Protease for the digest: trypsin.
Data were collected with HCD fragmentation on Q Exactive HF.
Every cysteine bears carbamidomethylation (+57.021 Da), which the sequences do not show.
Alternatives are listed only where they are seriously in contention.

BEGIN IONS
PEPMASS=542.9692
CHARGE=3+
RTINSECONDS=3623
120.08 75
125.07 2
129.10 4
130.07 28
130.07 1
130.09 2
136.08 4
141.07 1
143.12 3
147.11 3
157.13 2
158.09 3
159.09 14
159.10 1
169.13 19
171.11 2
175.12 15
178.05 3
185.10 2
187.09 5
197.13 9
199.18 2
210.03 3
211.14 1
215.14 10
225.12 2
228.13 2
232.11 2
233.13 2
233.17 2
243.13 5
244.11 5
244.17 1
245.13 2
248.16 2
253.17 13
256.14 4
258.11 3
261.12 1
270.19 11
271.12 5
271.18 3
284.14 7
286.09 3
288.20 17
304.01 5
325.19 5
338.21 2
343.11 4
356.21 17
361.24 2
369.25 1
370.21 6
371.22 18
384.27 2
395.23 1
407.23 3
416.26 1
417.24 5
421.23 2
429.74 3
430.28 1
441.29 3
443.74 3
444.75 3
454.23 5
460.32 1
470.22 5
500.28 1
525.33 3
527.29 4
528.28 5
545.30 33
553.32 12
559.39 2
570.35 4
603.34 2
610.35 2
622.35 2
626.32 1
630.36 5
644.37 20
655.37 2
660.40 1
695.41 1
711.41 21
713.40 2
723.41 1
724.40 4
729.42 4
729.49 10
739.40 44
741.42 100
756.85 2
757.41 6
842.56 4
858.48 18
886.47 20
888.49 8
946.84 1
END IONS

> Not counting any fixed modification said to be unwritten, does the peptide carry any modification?
No, nothing to report.

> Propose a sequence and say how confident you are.
IRPWWFPVQELR (prob. 99%)

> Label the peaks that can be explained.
{"imm F": 120.08, "y1-NH3": 158.09, "imm W": 159.09, "int(PV-CO)": 169.13, "y1": 175.12, "int(PV)": 197.13, "int(EL-CO)": 215.14, "int(EL-H2O)": 225.12, "int(VQ)": 228.13, "int(EL)": 243.13, "int(FP)": 245.13, "b2-NH3": 253.17, "int(PW-CO)": 256.14, "int(QE)": 258.11, "b2": 270.19, "y2-NH3": 271.18, "int(PW)": 284.14, "y2": 288.20, "int(PVQ)": 325.19, "b5++": 370.21, "y6++": 371.22, "y3": 417.24, "b6++": 443.74, "y7++": 444.75, "int(PVQE)": 454.23, "int(PWW)": 470.22, "a4": 525.33, "y4-H2O": 527.29, "y4-NH3": 528.28, "y4": 545.30, "b4": 553.32, "int(RPWW)": 626.32, "y5": 644.37, "a5": 711.41, "y6-H2O": 723.41, "y6-NH3": 724.40, "b5": 739.40, "y6": 741.42, "y11++": 757.41, "a6": 858.48, "b6": 886.47, "y7": 888.49}

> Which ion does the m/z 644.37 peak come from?
The signal at m/z 644.37 is annotated y5: the last 5 residues (VQELR), charge 1+.

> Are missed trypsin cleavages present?
Missed sites: 0.

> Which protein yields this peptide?
Oocyte-expressed protein homolog (OOEP, A6NGQ2), residues 36 to 47.